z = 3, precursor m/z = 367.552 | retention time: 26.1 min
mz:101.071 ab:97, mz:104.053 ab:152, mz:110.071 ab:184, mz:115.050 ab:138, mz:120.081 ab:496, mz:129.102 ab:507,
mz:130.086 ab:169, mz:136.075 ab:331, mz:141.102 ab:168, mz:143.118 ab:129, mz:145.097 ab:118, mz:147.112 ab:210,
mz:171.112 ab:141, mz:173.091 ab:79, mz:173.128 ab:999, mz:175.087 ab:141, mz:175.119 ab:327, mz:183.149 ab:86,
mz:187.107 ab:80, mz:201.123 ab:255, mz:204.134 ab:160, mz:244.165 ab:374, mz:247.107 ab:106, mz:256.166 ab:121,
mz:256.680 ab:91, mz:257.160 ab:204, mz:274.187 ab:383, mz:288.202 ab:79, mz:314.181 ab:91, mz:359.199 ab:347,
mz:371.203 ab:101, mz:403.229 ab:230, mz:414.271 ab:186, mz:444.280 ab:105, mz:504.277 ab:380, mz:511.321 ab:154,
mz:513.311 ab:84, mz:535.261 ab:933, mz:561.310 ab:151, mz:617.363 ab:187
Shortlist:
* LGAK[+114.0429]LTEVR | 0.99
Mods: a diglycine remnant of ubiquitin on K4 | Formula: C47H85N15O15 | Explained intensity: 22% | Backbone bonds with an ion: 6 of 8 | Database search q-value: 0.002
Matched peaks:
274.187: y2
504.277: y4
175.119: y1
403.229: y3
257.160: y2-NH3
617.363: y5
171.112: b2
143.118: a2
371.203: int. GAK[+114.0429]

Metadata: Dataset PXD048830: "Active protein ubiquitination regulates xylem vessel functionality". The sample was obtained from Arabidopsis thaliana. Arabidopsis seedlings carrying inducible VND7-VP16-GR, vector control, and seiv6 or seiv9 suppressor mutants were treated with dexamethasone or DMSO for 6 h. Ubiquitinated peptides were enriched and profiled to see how VND7 induction changes ubiquitination and how seiv mutations disturb it. Conditions of this sample: material: seedling; treatment: dexamethasone (DEX); dose: 10 uM; time: 6 h; medium: Murashige and Skoog medium; extract: ubiquitin remnant (K-ε-GG) peptide immunoprecipitation. Enzymatic digestion was performed using trypsin. Fragment spectra were generated by HCD and measured on Q Exactive Plus.